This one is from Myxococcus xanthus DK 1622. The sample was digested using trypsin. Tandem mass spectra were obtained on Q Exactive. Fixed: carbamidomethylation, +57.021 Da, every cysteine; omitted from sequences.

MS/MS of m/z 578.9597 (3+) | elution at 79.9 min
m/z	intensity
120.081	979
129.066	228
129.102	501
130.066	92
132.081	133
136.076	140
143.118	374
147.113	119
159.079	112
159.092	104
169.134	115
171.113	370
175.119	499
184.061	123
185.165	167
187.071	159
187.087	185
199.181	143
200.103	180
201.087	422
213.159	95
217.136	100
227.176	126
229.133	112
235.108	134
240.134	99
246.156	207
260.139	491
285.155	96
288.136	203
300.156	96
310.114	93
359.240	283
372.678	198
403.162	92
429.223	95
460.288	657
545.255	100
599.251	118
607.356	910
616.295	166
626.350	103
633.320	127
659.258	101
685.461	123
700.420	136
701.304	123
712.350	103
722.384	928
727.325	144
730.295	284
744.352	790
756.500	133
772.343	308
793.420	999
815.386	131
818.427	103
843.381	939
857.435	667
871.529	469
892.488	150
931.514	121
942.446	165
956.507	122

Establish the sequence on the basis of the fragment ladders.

The precursor ion (m/z 578.9597, charge 3+) has a neutral mass of 1733.857 Da.

Series: y; read from: C-terminus; start: water plus a proton (19.018):
y1 175.119: +156.101 = R
y2 246.156: +71.037 = A
y3 359.240: +113.084 = L/I
y4 460.288: +101.048 = T
y5 607.356: +147.068 = F
y6 722.384: +115.028 = D
y7 793.420: +71.036 = A
y8 892.488: +99.068 = V
Difference between MH+ and the last y ion: 842.38 = an unresolved gap

b ladder (N-terminus first), start = proton (1.007):
b(n) 701.304: +700.297 = an unresolved gap
b(n) 772.343: +71.039 = A
b(n) 843.381: +71.038 = A
b(n) 942.446: +99.065 = V

Combined: <gap 700.297>AAVADFTLAR. These steps give only the mass of each gap. Leu and Ile weigh the same, so both are written L.

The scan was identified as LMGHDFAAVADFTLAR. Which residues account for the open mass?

700.297 Da is LMGHDF, whose residues add up to 700.300.
Calculated mass 1733.856 Da; observed 1733.857 Da.

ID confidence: near certain, 99%
Peak annotations: 175.119 [y1+] | 246.156 [y2+] | 359.240 [y3+] | 460.288 [y4+] | 607.356 [y5+] | 722.384 [y6+] | 793.420 [y7+] | 892.488 [y8+] | 701.304 [b6+] | 772.343 [b7+] | 843.381 [b8+] | 942.446 [b9+] | 217.136 [a2+] | 744.352 [a7+] | 815.386 [a8+] | 143.118 [int. AV-CO] | 171.113 [int. AV] | 187.071 [int. AD] | 310.114 [int. GHD] | 120.081 [immonium F]